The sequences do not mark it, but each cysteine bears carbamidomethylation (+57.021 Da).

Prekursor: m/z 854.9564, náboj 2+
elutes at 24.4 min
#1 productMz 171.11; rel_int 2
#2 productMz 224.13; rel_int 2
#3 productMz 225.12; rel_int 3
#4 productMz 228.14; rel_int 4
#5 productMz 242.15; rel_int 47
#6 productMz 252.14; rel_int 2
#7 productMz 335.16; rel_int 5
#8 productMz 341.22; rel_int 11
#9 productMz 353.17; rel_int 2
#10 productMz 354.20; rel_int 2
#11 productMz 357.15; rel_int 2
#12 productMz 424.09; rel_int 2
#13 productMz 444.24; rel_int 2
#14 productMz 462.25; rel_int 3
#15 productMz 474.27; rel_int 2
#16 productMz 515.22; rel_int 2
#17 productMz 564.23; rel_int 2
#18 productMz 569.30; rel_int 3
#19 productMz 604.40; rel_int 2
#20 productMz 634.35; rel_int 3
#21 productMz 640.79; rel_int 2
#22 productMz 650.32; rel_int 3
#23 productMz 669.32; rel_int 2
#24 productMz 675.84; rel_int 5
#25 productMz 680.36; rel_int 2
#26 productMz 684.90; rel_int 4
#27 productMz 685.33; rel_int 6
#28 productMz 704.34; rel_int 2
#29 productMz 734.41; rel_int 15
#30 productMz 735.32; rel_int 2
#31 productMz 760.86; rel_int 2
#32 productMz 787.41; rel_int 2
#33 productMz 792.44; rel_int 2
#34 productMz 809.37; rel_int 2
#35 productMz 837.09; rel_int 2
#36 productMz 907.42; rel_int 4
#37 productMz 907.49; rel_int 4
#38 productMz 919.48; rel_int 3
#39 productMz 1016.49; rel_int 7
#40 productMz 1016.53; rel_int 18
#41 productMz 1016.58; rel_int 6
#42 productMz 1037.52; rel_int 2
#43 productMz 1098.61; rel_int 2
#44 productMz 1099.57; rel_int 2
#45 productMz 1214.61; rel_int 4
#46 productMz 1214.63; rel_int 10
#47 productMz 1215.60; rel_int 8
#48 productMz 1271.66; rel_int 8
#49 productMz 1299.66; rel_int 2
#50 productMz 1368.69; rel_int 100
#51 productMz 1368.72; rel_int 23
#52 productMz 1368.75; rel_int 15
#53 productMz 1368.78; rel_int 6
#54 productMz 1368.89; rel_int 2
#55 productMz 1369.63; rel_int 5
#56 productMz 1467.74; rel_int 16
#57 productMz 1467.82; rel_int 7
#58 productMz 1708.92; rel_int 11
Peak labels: 462.25 -> y4+; 919.48 -> y9+; 1016.53 -> y10+ +P; 1214.63 -> y12+ +PT; 1271.66 -> y13+ +G; 1368.69 -> y14+ +P; 1467.74 -> y15+ +V; 242.15 -> b2+ +LQ; 341.22 -> b3+ +V; 444.24 -> y4-H2O+; 1099.57 -> y11-H2O+; 675.84 -> y14-H2O++; 225.12 -> b2-NH3+; 1708.92 -> precursor+
Hits:
* LQVPGPTPAISADESVK (90%)
Mods: none
Elemental formula: C75H125N19O26
Precursor error: -3.5 ppm
Bonds covered: 7 of 16
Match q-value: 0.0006
From protein: Uncharacterized protein (T265_01393, A0A075A9T0)
Position in protein: 665-681
Order not shown by the fragments: L1-Q2, P6-T7, A9-D13, E14-K17

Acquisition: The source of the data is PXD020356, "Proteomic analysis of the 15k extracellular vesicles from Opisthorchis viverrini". Sample: Opisthorchis viverrini. Recorded for this sample: material: extracellular vesicles pelleting at 15,000 g (microvesicles); extract: EV cargo (luminal) proteins. Proteolysis was carried out with trypsin. Spectra were acquired on TripleTOF 6600.